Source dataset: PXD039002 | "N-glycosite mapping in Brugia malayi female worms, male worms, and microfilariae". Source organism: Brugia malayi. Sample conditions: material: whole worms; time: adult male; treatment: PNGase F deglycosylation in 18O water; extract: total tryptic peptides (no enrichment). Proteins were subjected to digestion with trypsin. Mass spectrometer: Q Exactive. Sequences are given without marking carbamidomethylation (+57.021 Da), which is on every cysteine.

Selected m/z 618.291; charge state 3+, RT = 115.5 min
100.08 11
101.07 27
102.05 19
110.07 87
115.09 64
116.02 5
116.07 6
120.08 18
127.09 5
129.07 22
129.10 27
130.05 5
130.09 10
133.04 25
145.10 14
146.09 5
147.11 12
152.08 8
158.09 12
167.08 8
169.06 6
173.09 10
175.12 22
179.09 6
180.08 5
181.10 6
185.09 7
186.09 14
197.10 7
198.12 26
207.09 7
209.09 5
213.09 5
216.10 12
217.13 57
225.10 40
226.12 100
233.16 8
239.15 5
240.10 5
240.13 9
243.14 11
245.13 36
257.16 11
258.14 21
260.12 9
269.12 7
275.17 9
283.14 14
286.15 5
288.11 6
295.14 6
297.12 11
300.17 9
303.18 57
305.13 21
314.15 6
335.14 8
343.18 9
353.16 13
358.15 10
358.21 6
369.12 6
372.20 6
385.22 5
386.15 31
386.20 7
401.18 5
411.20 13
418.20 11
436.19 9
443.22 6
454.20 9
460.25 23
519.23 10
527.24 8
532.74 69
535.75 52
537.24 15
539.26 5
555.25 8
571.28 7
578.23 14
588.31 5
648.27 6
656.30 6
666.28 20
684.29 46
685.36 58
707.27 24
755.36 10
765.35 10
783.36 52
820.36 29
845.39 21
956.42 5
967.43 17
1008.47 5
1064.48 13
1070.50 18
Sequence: HSQTTEVPQCPQGQQK
ID confidence: almost certain
Could also be: -
Modifications: only the fixed ones
Chemical formula: C75H121N25O28S
Calculated monoisotopic mass: 1851.8534 Da
Explained intensity: 47%
Precursor neutral mass: 1851.851 Da
Residues the ladder does not order: H1-S2, P8-Q9, G13-Q14
Explained peaks:
y1	147.11
y2	275.17
y4	460.25
y5	588.31
y6	685.36
y6++	343.18
y7	845.39
y9	1070.50
y9++	535.75
b2	225.10
b3	353.16
b4	454.20
b5	555.25
b6	684.29
b7	783.36
b9	1008.47
y1-H2O	129.10
y1-NH3	130.09
y2-H2O	257.16
y2-NH3	258.14
y3-H2O	385.22
y3-NH3	386.20
y4-NH3	443.22
y5-NH3	571.28
y8-NH3	956.42
y9-NH3++	527.24
b2-H2O	207.09
b3-H2O	335.14
b4-H2O	436.19
b5-H2O	537.24
b5-H2O++	269.12
b6-H2O	666.28
b7-H2O	765.35
a2	197.10
a6	656.30
a7	755.36
internal-PQG	283.14
internal-PQC	386.15
internal-PQGQ	411.20
internal-PQGQQ	539.26
Q immonium	101.07
E immonium	102.05
H immonium	110.07
C(cam) immonium	133.04